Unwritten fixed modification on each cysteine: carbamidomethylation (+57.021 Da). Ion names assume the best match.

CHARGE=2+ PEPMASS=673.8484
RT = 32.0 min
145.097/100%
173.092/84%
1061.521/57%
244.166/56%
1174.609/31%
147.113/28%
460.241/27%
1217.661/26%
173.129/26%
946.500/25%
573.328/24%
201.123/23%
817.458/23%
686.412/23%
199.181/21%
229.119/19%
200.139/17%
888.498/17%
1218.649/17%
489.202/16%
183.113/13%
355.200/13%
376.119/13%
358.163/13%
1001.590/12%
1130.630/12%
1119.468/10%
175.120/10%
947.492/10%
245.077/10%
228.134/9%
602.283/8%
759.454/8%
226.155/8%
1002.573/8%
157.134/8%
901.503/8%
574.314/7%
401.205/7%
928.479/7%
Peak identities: 147.113: y1 +K | 244.166: y2 +P | 460.241: y4 +SE | 573.328: y5 +I | 686.412: y6 +L | 817.458: y7 +M | 946.500: y8 +E | 1061.521: y9 +D | 1174.609: y10 +L | 173.092: b2 +TA | 401.205: b4 +LD | 226.155: y2-H2O | 355.200: y3-H2O | 928.479: y8-H2O | 145.097: a2 | 173.129: internal-IS-CO | 183.113: internal-IS-H2O | 201.123: internal-IS | 229.119: internal-LD | 245.077: internal-DE | 358.163: internal-LDE | 376.119: internal-DEM | 489.202: internal-LDEM
Top hit: TALDEMLISEPK
How sure: 99%
Modifications: none | Molecular formula: C58H99N13O21S | Calculated monoisotopic mass: 1345.6799 Da | Precursor error: +1.7 ppm | Intensity explained: 75% | Cleavages seen: 9 of 11 | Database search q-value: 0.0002 | Neutral mass: 1345.682 Da

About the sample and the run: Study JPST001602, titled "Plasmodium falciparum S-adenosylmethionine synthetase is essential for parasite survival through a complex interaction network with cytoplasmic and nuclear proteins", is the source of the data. Sample conditions: organism: Plasmodium falciparum; strain: NF54; extract: streptavidin pull-down of biotinylated proteins; method: nanoLC-MS/MS Orbitrap Exploris 480 DDA positive mode. Proteins were subjected to digestion with trypsin. Acquired with HCD fragmentation.